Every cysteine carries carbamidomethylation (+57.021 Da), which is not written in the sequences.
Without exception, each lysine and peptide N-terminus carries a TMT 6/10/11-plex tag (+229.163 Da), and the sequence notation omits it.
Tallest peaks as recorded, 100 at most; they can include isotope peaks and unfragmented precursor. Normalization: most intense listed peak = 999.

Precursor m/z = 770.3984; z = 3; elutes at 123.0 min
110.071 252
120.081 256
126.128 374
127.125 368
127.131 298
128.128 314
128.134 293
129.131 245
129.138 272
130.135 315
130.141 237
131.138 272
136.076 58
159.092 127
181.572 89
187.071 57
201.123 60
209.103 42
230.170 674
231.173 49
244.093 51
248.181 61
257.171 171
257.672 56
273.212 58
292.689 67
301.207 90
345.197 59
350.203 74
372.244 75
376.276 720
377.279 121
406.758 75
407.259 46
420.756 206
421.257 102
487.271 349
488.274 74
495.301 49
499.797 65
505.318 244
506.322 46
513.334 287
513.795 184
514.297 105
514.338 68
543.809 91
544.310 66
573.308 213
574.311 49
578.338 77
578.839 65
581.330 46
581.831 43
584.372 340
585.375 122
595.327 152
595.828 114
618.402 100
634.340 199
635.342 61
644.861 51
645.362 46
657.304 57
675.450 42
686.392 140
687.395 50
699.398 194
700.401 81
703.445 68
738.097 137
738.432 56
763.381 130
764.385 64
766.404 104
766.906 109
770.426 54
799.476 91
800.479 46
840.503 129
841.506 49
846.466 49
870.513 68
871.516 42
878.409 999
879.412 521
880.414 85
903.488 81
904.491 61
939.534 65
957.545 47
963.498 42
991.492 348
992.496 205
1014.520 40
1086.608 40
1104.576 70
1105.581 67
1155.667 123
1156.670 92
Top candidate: AADFEDLLSSQGFN(deam)AHK, probability 0.99
Modifications: deamidation on N14; Mass error: -0.3 ppm; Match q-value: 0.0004; From protein: Auxilin (Dnajc6, Q80TZ3); Position in protein: 804-820; Taxon: Mus musculus; Order not shown by the fragments: S9-Q11
Fragment annotation: 110.071 imm(H), 120.081 imm(F), 126.128 reporter, 127.125 reporter, 127.131 reporter, 128.128 reporter, 128.134 reporter, 129.131 reporter, 129.138 reporter, 130.135 reporter, 130.141 reporter, 131.138 reporter, 187.071 internal AD, 201.123 internal LS, 209.103 internal AH, 230.170 cleaved tag, 231.173 cleaved tag 13C, 257.171 y2(2+), 257.672 y2(2+) 13C, 273.212 a1, 292.689 y3(2+), 301.207 b1, 350.203 y4(2+), 372.244 b2, 376.276 y1, 377.279 y1 13C, 487.271 b3, 488.274 b3 13C, 513.334 y2, 514.338 y2 13C, 584.372 y3, 585.375 y3 13C, 634.340 b4, 635.342 b4 13C, 699.398 y4, 700.401 y4 13C, 763.381 b5, 764.385 b5 13C, 846.466 y5, 878.409 b6, 879.412 b6 13C, 880.414 b6 13C2, 903.488 y6, 904.491 y6 13C, 963.498 a7, 991.492 b7, 992.496 b7 13C, 1014.520 y7-NH3, 1104.576 b8, 1105.581 b8 13C

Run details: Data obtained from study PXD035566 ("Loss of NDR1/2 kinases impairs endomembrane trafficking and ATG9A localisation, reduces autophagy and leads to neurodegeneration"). Species of origin: Mus musculus. Conditions of this sample: strain: C57BL/6J background; material: hippocampus; time: postnatal day 20; extract: total proteome (phospho-enrichment flow-through), high-pH reversed-phase fraction; tmt mix: 5 control and 5 Ndr1/2 double knockout hippocampi; fraction: high-pH fraction 4. Cleaved with trypsin. Which instrument and fragmentation? Orbitrap Eclipse and HCD.